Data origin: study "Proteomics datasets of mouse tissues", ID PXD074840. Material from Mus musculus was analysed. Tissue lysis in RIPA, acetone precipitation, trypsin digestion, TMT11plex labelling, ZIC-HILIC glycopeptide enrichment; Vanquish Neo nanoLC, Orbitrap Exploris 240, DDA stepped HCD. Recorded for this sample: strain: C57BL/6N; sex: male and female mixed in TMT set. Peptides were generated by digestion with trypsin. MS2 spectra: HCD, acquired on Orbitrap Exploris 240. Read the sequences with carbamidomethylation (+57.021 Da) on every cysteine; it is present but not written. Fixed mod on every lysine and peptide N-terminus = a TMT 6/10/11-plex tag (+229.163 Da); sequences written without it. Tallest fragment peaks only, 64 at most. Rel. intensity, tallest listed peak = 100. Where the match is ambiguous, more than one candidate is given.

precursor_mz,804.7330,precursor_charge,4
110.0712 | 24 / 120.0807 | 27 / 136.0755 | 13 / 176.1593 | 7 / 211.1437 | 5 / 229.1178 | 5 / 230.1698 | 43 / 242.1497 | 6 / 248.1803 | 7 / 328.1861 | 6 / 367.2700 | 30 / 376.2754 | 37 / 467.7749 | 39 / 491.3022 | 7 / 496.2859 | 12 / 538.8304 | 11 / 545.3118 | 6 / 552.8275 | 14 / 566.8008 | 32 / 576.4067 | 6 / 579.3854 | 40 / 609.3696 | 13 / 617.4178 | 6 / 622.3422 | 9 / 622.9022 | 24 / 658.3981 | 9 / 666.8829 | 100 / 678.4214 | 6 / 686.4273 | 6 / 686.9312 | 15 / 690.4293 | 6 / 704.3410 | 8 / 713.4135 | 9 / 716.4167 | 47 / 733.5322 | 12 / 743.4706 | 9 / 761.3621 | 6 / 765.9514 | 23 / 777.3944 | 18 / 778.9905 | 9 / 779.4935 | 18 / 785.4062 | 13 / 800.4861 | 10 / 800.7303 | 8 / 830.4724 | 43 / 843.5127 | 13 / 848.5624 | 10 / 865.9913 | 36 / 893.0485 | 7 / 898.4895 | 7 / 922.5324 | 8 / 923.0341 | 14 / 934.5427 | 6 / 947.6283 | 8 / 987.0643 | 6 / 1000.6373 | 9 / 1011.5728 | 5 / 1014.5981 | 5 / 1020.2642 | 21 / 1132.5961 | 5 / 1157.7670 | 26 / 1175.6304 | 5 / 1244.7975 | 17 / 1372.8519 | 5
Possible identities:
#1 MTKDGLLDVVEALQSPLVDKK - very high
Precursor mass error: +0.2 ppm | Intensity explained: 69% | Bonds covered: 16 of 20 | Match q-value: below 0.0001 | From protein: Acyl-coenzyme A thioesterase 2, mitochondrial (Acot2, Q9QYR9) | Position in protein: 325-345 | Measured neutral mass: 3214.903 Da | Stretches of unproven order: M1-D4, P16-L17
Fragment assignments: internal-PL (211.1437), internal-LD (229.1178), intact tag (230.1698), internal-LQ (242.1497), internal-LDV (328.1861), y2^2+ (367.2700), y1 (376.2754), b4^2+ (467.7749), b5^2+ (496.2859), b6^2+ (552.8275), y6^2+ (579.3854), b7^2+ (609.3696), y7^2+ (622.9022), b8^2+ (666.8829), y8-NH3^2+ (678.4214), y8^2+ (686.9312), b9^2+ (716.4167), y2 (733.5322), y9^2+ (743.4706), b10^2+ (765.9514), y10^2+ (778.9905), y10^2+ 13C (779.4935), b11^2+ (830.4724), y11^2+ (843.5127), y3 (848.5624), b12^2+ (865.9913), y12^2+ (893.0485), b13^2+ (922.5324), b13^2+ 13C (923.0341), b4 (934.5427), y4 (947.6283), y6 (1157.7670), y7 (1244.7975), y8 (1372.8519)